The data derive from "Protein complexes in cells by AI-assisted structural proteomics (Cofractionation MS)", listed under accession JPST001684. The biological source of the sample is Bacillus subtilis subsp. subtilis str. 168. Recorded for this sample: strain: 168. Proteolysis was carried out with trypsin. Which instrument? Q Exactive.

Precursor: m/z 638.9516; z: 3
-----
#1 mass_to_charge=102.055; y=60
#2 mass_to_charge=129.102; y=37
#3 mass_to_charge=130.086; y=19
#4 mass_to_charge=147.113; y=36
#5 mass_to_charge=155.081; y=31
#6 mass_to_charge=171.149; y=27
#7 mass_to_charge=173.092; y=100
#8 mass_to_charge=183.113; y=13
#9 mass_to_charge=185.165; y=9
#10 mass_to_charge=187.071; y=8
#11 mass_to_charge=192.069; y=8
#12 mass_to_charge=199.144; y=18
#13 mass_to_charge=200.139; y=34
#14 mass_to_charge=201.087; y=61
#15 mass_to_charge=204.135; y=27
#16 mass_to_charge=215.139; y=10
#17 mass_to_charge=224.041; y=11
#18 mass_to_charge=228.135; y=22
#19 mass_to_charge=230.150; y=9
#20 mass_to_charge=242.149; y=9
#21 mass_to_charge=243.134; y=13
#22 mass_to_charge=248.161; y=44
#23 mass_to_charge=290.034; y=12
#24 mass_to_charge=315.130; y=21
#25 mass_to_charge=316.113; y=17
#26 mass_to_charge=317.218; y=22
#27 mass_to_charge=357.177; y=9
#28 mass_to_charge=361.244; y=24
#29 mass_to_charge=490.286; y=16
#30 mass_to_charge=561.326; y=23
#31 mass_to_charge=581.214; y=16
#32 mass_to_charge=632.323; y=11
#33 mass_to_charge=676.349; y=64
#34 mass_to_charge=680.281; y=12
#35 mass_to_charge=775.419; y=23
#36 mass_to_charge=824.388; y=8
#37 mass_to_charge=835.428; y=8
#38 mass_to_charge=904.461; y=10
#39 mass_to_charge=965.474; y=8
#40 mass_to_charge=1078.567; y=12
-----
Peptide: AENLEVSDEEVDAELTK with an aluminium ion in place of three protons (+23.958 Da) (unlocalised) - 90%
Taxon: Bacillus subtilis
Assigned peaks:
102.055,immonium E
129.102,y(1)-18
130.086,y(1)-17
147.113,y(1)
173.092,a(2)
187.071,int. DA
200.139,int. NL-28
201.087,b(2)
215.139,int. LT
228.135,int. NL
230.150,y(2)-18
243.134,int. EL
248.161,y(2)
315.130,b(3)
316.113,int. DAE
357.177,int. ENL
361.244,y(3)
490.286,y(4)
561.326,y(5)
581.214,b(5)
676.349,y(6)
680.281,b(6)
775.419,y(7)
904.461,y(8)